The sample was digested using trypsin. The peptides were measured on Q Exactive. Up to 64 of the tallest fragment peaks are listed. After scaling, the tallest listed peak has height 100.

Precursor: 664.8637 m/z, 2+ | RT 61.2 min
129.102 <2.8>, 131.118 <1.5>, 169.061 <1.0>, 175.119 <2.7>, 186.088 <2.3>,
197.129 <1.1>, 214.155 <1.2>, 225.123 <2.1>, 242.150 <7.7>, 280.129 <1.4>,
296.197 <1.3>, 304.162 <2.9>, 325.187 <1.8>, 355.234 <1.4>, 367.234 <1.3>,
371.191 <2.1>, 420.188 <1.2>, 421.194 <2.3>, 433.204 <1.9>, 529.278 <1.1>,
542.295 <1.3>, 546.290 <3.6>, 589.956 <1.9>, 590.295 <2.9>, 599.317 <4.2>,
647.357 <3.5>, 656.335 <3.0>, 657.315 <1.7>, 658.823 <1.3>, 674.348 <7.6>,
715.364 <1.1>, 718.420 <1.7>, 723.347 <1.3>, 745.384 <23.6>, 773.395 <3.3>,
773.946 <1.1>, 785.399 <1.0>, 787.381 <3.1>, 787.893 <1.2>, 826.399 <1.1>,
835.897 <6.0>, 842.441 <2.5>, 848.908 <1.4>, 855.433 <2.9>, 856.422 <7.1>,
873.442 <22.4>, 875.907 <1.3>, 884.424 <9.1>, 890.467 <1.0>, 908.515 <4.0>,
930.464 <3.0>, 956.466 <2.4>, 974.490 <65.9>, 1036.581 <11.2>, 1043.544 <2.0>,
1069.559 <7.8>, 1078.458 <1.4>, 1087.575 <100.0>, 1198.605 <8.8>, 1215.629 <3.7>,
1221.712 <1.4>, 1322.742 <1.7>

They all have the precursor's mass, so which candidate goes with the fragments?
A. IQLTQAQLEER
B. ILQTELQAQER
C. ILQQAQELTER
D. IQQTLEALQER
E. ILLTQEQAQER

The answer is A, IQLTQAQLEER. b and y ions matched in the spectrum: 12 for A, 6 for B, 5 for C, 6 for D and 3 for E.

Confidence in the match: firm, 99%
Explained peaks: 175.119 y1+ | 214.155 a2+ | 225.123 b2-NH3+ | 242.150 b2+ | 304.162 y2+ | 355.234 b3+ | 371.191 int. QLE | 433.204 y3+ | 546.290 y4+ | 599.317 y10-H2O++ | 656.335 y5-H2O+ | 657.315 y5-NH3+ | 674.348 y5+ | 745.384 y6+ | 855.433 y7-H2O+ | 856.422 y7-NH3+ | 873.442 y7+ | 974.490 y8+ | 1069.559 y9-H2O+ | 1087.575 y9+ | 1198.605 y10-NH3+ | 1215.629 y10+